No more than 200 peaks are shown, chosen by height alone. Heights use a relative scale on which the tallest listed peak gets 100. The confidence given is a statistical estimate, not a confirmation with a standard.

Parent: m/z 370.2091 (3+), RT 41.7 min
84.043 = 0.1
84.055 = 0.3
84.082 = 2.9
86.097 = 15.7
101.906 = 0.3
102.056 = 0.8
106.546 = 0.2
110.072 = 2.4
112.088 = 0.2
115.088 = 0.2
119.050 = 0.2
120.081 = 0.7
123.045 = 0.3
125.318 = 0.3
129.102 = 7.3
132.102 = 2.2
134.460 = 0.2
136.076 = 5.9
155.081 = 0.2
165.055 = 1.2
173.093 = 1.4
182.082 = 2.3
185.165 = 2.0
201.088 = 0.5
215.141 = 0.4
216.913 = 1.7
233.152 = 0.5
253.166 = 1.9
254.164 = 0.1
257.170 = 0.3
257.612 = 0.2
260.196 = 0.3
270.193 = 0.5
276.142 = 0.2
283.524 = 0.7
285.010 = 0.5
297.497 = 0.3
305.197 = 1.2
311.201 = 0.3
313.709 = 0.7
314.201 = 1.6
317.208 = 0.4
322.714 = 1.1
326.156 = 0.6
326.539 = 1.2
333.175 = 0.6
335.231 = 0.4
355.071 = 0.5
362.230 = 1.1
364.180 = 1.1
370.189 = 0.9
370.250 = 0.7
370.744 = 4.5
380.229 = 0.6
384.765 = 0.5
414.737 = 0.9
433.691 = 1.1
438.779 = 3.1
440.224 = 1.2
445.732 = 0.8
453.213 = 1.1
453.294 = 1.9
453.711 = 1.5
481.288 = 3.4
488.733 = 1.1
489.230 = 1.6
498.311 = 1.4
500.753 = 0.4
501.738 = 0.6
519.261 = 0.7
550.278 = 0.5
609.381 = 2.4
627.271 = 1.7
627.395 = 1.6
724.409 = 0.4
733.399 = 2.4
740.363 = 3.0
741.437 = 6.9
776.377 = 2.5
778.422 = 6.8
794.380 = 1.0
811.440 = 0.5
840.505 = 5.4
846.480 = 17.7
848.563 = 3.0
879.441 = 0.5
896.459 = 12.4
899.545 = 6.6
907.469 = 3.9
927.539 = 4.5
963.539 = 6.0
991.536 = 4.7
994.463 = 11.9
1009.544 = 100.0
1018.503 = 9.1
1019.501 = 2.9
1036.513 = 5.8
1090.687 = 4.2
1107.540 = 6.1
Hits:
* VLRISRDSY (confident, 99%)
PTMs: none; Formula: C48H81N15O15; Calculated monoisotopic mass: 1107.6037 Da; Precursor mass error: +1.6 ppm; Explained intensity: 51%; Backbone bonds with an ion: 6 of 8; Source protein: Transcription initiation factor TFIID subunit 5 (TAF5, Q15542); Residues: 306-314; Organism: Homo sapiens; Observed mass: 1107.605 Da; Order taken from the database: S5-D7
Explained peaks:
mz,ion
182.082,y_1
627.271,y_5
740.363,y_6
896.459,y_7
1009.544,y_8
840.505,b_7
927.539,b_8
879.441,y_7-NH3
440.224,y_7-NH3²⁺
991.536,y_8-H2O
185.165,a_2
899.545,a_8
270.193,internal LR
86.097,L/I immonium
112.088,R-NH3 immonium
136.076,Y immonium

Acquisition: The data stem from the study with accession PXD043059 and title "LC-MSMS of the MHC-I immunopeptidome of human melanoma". The sample derives from Homo sapiens. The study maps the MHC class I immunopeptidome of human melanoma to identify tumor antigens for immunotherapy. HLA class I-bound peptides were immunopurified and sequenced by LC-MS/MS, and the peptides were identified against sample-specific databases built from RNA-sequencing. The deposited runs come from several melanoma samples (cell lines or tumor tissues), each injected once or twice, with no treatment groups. Sample details: extract: MHC class I immunoprecipitated peptides. Undigested sample; no protease applied. For these measurements the instrument was orbitrap.